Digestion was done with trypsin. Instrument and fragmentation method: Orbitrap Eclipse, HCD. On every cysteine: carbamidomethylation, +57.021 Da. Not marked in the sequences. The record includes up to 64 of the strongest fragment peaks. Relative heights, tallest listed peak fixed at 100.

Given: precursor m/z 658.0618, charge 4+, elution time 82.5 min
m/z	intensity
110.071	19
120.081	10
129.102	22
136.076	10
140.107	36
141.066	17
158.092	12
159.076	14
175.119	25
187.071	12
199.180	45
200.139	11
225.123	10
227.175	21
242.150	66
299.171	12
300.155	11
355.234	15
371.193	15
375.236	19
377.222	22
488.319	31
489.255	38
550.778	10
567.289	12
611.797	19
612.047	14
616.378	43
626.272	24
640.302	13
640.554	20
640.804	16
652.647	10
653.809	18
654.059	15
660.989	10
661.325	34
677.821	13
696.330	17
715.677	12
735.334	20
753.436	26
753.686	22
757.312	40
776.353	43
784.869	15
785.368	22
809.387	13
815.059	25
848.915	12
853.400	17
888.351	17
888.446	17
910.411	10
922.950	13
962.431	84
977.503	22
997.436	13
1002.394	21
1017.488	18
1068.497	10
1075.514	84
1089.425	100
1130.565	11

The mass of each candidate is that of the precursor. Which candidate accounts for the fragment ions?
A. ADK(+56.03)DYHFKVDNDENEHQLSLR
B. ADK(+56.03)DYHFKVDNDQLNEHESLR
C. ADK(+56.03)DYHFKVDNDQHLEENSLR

A fits best.

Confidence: 90%
Assigned peaks: 110.07 is H immonium; 120.08 is F immonium; 136.08 is Y immonium; 158.09 is y1-NH3+; 159.08 is a2+; 175.12 is y1+; 187.07 is b2+; 371.19 is b3+; 375.24 is y3+; 377.22 is y6++; 488.32 is y4+; 611.80 is y10-H2O++; 616.38 is y5+; 626.27 is b15+++; 640.30 is y20++++; 640.55 is y20++++ isotope; 640.80 is y20++++ 2nd isotope; 653.81 is parent-NH3++++; 654.06 is parent-NH3++++ isotope; 660.99 is y16+++; 677.82 is y11++; 735.33 is y12++; 753.44 is y6+; 753.69 is y18+++; 776.35 is y13-NH3++; 784.87 is y13++; 785.37 is y13++ isotope; 815.06 is y19+++; 848.92 is y14++; 853.40 is y20+++